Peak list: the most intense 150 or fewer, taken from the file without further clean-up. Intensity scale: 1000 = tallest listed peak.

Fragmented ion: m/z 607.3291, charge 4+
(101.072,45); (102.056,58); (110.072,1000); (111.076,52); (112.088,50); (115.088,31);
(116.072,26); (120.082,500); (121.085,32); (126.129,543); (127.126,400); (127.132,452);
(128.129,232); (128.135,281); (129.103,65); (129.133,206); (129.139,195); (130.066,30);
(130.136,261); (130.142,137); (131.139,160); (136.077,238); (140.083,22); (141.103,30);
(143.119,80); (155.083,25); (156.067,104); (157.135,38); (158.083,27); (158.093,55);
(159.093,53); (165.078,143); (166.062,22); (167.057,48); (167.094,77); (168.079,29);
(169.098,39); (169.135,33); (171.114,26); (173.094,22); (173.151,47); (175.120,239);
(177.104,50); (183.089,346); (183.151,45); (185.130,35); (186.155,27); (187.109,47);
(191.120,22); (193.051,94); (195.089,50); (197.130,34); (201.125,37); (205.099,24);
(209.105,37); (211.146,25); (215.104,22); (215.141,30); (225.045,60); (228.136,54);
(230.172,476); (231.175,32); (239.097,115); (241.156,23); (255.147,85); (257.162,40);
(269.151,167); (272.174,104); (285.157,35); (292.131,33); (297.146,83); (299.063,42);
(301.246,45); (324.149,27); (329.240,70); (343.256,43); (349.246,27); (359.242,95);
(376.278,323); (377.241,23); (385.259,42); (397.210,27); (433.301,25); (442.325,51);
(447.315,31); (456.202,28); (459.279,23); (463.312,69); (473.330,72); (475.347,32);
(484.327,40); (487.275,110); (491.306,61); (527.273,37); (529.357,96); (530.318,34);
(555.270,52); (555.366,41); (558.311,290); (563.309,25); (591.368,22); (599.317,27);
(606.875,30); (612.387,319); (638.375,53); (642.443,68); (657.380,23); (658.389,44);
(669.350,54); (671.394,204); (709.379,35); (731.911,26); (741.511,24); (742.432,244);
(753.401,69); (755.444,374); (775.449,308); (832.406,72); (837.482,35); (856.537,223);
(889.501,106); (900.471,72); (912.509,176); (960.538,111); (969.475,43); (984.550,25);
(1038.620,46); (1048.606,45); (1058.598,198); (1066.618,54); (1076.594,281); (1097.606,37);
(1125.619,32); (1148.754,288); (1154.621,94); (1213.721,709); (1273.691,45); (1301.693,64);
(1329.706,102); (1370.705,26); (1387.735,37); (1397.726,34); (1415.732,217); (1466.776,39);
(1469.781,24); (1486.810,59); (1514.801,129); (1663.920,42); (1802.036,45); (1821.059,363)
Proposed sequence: [TMT6plex]-EGAALAFAHGFNVHYGAVIPR (99%)
Modifications: a TMT 6/10/11-plex tag on the N-terminus; Mass error: +0.6 ppm; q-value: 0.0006; Protein: Ketol-acid reductoisomerase (NADP(+)) (ilvC, Q0KCU2); Species: Cupriavidus necator; Neutral mass: 2425.287 Da
Fragment matches: y1 175.120; y2 272.174; y3 385.259; y4 484.327; y5 555.366; y6 612.387; y7 775.449; y8 912.509; y10 1125.619; y10++ 563.309; y12 1329.706; y13 1466.776; b3 487.275; b4 558.311; b5 671.394; b6 742.432; b7 889.501; b8 960.538; b9 1097.606; b10 1154.621; b11 1301.693; b12 1415.732; b13 1514.801; y1-NH3 158.093; y2-NH3 255.147; b12-H2O 1397.726; a3 459.279; a4 530.318; a11 1273.691; a12 1387.735; a13 1486.810; int. AV-CO 143.119; int. AL-CO 157.135; int. HG-CO 167.094; int. AV 171.114; int. GF-CO 177.104; int. IP-CO 183.151; int. AL 185.130; int. HG 195.089; int. GF 205.099; int. AH 209.105; int. IP 211.146; int. GAV 228.136; int. YGA 292.131; int. HGFN 456.202; Imm-E 102.056; Imm-H 110.072; Imm-R-NH3 112.088; Imm-F 120.082; Imm-Y 136.077; intact tag 230.172; reporter ion 126.129; reporter ion 127.126; reporter ion 127.132; reporter ion 128.129; reporter ion 128.135; reporter ion 129.133; reporter ion 129.139; reporter ion 130.136; reporter ion 130.142; reporter ion 131.139; Imm-H isotope 111.076; Imm-F isotope 121.085; intact tag isotope 231.175

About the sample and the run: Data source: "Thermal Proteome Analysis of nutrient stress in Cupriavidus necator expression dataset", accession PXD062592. Sample from Cupriavidus necator H16. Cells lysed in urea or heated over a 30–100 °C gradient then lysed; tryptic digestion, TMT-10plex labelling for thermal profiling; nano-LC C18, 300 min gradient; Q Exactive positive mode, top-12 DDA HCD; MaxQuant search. Peptides were produced with trypsin as the protease. The instrument used was Q Exactive. The software merged each recognised isotope cluster into one peak at charge 1.